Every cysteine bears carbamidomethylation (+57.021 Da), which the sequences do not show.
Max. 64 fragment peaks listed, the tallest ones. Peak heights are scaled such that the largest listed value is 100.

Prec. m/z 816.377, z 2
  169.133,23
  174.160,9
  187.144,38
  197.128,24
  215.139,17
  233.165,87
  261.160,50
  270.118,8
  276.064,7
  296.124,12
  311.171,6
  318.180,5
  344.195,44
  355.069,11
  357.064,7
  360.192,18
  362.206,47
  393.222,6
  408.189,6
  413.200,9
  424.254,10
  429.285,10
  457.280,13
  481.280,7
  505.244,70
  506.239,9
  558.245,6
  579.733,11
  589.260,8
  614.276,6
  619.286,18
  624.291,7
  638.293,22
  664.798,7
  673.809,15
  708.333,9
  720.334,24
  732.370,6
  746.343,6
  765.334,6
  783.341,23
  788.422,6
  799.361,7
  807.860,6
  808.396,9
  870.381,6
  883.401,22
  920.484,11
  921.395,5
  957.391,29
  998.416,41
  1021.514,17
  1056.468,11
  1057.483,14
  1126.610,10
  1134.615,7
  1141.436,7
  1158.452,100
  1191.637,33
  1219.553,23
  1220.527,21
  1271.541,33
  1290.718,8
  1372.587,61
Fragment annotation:
270.118	y(2)
783.341	y(6)
870.381	y(7)
957.391	y(8)
1056.468	y(9)
1219.553	y(10)
708.333	y(12)^2
413.200	b(4)
765.334	y(6)-H2O
296.124	b(3)-H2O
558.245	b(5)-H2O
807.860	p-NH3^2
Putative peptide: DTPVYVSSPTWENH
Confidence: 80%
Measured neutral mass: 1630.739 Da

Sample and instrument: The biological source of the sample is Cricetulus griseus. Conditions of this sample: strain: CHO-K1 (monoclonal antibody producing); material: cells; medium: SFM-II; treatment: 37 °C (no shift). Cleaved with trypsin. Note that the data were acquired on Orbitrap Eclipse with HCD fragmentation.